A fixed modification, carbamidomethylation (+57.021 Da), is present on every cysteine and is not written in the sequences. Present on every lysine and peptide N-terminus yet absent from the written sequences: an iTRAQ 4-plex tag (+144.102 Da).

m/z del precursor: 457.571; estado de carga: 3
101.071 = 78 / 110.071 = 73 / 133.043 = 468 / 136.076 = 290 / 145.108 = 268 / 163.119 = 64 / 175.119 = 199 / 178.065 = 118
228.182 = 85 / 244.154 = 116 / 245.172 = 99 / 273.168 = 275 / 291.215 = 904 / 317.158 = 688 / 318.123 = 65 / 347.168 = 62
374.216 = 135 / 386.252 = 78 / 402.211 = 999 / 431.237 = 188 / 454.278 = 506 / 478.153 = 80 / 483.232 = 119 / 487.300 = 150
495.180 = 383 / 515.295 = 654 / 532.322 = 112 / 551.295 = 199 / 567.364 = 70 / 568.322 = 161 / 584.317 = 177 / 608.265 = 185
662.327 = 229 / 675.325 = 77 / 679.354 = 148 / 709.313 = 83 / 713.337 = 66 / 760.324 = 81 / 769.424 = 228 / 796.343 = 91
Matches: {"QEICQNYK": "99%"}
Modified residues: only the fixed ones | Molecular formula: C53[13C]6H95N15[15N]2O18S | Calculated monoisotopic mass: 1369.6904 Da | Backbone bonds with an ion: 7 of 7 | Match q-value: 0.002
Annotated peaks: 101.071 immonium Q, 133.043 immonium C(cam), 136.076 immonium Y, 145.108 cleaved tag, 245.172 a1, 273.168 b1, 291.215 y1, 374.216 a2, 402.211 b2, 454.278 y2, 487.300 a3, 515.295 b3, 551.295 y3-NH3, 568.322 y3, 675.325 b4, 679.354 y4-NH3

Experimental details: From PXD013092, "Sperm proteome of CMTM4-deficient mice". The sample material stems from Mus musculus. Sample conditions: material: sperm; itraq mix: Cmtm4 knockout and wild type. Protease used: trypsin. Mass spectrometer: Q Exactive.